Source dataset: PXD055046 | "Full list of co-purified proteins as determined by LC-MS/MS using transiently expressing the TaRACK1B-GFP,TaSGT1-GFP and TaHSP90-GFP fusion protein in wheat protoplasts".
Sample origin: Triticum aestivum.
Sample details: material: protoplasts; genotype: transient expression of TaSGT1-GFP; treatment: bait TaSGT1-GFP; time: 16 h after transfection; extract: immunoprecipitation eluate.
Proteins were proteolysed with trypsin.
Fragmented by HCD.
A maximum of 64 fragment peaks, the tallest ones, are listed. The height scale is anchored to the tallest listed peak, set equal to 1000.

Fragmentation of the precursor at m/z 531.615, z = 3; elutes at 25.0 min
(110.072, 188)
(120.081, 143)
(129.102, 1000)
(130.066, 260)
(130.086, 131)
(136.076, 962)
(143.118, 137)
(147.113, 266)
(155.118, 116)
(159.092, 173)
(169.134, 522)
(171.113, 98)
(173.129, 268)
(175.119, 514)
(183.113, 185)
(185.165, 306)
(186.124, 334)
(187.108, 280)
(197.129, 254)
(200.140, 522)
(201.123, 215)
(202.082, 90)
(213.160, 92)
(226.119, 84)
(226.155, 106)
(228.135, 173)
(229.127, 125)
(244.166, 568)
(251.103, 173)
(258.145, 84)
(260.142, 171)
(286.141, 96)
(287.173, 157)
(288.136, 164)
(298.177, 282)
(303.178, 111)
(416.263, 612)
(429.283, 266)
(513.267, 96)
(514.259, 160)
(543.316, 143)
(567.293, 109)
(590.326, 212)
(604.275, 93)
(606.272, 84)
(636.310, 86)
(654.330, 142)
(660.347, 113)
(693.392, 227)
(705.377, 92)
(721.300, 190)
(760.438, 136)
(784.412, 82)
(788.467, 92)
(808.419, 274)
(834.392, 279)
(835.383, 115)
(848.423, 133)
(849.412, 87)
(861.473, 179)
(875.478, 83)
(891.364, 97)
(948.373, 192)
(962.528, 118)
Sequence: PVTWTSLDYTGKPK, 99%
Modifications: none | Intensity explained: 39% | Measured neutral mass: 1591.823 Da | Specificity: one end was not made by the enzyme | Stretches of unproven order: P1-V2, W4-L7, Y9-T10, G11-K12
Annotation: 129.102 y1-H2O, 130.086 y1-NH3, 136.076 Imm-Y, 147.113 y1, 159.092 Imm-W, 169.134 a2, 197.129 b2, 226.155 y2-H2O, 244.166 y2, 287.173 internal TGK, 298.177 b3, 429.283 y4, 567.293 b5-H2O, 654.330 b6-H2O, 693.392 y6, 808.419 y7